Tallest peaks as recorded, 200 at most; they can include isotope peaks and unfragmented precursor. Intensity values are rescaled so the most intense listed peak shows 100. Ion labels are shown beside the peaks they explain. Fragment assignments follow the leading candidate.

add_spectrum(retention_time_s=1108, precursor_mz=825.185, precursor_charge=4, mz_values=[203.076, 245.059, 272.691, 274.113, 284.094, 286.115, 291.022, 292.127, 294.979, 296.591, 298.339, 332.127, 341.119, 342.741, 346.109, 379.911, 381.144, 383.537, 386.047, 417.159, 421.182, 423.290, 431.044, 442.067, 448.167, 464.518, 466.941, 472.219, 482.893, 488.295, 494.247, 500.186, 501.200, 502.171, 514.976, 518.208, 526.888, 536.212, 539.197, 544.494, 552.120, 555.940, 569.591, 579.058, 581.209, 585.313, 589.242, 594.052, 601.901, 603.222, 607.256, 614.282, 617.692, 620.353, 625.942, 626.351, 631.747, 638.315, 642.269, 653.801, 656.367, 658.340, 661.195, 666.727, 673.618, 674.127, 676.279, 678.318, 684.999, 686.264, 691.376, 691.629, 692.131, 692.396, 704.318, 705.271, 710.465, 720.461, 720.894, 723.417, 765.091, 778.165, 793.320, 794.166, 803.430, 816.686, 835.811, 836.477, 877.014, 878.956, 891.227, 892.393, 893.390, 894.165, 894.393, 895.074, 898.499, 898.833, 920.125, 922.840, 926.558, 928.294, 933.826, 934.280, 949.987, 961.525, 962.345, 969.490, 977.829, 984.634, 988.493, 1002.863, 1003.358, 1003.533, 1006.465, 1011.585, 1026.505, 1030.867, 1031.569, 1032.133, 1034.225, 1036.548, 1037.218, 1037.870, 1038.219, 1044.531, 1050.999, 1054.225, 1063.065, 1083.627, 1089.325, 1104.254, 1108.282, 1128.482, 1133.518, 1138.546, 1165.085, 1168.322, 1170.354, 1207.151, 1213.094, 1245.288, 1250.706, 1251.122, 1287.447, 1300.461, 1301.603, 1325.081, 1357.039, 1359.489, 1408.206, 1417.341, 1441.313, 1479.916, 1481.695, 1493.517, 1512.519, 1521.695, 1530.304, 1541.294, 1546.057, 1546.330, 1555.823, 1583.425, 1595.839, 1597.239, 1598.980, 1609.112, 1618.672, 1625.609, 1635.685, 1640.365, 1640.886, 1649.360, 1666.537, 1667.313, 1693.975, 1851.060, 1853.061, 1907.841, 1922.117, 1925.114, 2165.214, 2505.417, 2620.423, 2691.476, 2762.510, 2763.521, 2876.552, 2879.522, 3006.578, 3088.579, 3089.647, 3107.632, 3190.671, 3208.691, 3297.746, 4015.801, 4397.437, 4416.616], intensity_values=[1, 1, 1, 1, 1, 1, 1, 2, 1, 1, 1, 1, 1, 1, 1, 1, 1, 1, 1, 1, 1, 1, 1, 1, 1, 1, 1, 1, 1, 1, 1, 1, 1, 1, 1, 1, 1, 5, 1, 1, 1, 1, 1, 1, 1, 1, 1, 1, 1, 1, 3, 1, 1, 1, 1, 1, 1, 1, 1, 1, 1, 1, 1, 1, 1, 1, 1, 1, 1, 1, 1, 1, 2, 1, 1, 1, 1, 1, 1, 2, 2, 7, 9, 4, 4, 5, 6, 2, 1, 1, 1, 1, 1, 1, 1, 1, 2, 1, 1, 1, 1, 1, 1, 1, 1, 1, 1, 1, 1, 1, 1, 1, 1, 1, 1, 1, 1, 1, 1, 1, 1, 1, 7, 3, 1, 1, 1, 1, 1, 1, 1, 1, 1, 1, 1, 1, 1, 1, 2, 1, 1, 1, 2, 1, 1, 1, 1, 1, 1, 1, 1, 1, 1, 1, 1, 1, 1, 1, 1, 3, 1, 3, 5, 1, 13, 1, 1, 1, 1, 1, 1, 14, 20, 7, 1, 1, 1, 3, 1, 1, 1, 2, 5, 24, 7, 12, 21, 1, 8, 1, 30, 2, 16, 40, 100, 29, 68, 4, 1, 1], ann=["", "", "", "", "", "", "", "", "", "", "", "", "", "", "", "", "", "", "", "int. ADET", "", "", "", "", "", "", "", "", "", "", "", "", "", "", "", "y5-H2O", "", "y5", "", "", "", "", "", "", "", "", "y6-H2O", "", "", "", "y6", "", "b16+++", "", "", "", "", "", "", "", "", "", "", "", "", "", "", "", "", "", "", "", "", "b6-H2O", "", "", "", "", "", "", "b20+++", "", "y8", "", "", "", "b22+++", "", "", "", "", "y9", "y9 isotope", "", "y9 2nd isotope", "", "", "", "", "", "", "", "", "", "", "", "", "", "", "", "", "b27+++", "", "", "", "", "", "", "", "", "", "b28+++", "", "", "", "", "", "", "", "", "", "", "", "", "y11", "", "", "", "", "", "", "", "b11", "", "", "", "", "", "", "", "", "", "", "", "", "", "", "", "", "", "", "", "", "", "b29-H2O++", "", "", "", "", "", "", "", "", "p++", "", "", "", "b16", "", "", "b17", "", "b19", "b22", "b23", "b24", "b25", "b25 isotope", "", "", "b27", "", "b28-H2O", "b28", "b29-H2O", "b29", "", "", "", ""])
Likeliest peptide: TRIEPIPKTVDPKLYVADQQLVDAADETTA, probable, 90%
Formula: C145H237N37O50 | Share of listed intensity explained: 61% | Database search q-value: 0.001 | Protein match: ATP-dependent RNA helicase cgh-1 (cgh-1, Q95YF3) | Protein positions: 401-430 | Protein's organism: Caenorhabditis elegans | Precursor neutral mass: 3296.711 Da | Termini: one end was not made by the enzyme | Order not shown by the fragments: T1-D11, P12-V16, D18-Q19, D26-E27

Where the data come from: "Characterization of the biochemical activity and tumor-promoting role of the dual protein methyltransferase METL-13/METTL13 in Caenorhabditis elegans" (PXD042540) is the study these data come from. The sample was obtained from Caenorhabditis elegans. Protease: Glu-C.